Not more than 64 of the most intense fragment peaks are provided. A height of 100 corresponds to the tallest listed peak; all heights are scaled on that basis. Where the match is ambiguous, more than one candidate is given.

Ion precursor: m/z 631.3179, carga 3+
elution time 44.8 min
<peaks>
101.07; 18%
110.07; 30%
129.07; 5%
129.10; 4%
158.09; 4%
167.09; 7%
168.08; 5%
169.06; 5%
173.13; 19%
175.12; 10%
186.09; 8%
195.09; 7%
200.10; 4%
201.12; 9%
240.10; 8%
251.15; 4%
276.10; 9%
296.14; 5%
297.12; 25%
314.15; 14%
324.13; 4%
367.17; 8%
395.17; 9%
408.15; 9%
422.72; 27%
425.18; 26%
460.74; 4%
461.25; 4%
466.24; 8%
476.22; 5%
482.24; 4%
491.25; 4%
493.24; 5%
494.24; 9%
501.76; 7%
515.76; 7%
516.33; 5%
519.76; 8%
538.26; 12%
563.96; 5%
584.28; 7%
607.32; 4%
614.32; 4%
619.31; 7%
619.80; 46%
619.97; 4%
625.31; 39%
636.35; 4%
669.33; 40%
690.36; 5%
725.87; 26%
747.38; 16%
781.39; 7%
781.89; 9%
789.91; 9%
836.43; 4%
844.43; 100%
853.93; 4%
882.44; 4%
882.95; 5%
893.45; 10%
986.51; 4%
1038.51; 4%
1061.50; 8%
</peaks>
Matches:
1. QGQQLVAEGHPGASQASAR (prob. 0.99)
Modified residues: none | Formula: C77H126N28O28 | Theoretical neutral mass: 1890.9296 Da | Source protein: Spectrin beta chain, non-erythrocytic 2 (SPTBN2, O15020) | Taxon: Homo sapiens | Observed mass: 1890.932 Da | Order not shown by the fragments: S14-A18
Peak assignments: [(101.07, "a1"), (110.07, "Imm-H"), (129.07, "int. GA"), (158.09, "a2"), (167.09, "int. GH-CO"), (168.08, "b2-H2O"), (169.06, "b2-NH3"), (175.12, "y1"), (186.09, "b2"), (195.09, "int. GH"), (200.10, "int. QA"), (296.14, "b3-H2O"), (297.12, "b3-NH3"), (314.15, "b3"), (324.13, "int. EGH"), (395.17, "int. AEGH"), (422.72, "y9 2+"), (425.18, "b4-NH3"), (482.24, "y10-H2O 2+"), (491.25, "y10 2+"), (515.76, "b10-H2O 2+"), (519.76, "y11 2+"), (538.26, "b5-NH3"), (584.28, "y12 2+"), (619.31, "y6"), (619.80, "y13 2+"), (625.31, "precursor-H2O 3+"), (636.35, "b6-H2O"), (669.33, "y14 2+"), (690.36, "y7"), (725.87, "y15 2+"), (747.38, "y8"), (781.39, "y16-NH3 2+"), (781.89, "y16-NH3 2+ isotope"), (789.91, "y16 2+"), (836.43, "b8-H2O"), (844.43, "y9"), (853.93, "y17 2+"), (882.44, "y18 2+"), (882.95, "y18 2+ isotope"), (893.45, "b9-H2O"), (1038.51, "y11")]

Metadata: Derived from Homo sapiens. Experimental condition: method: Q Exactive, LC-MS/MS. Fragmented using HCD.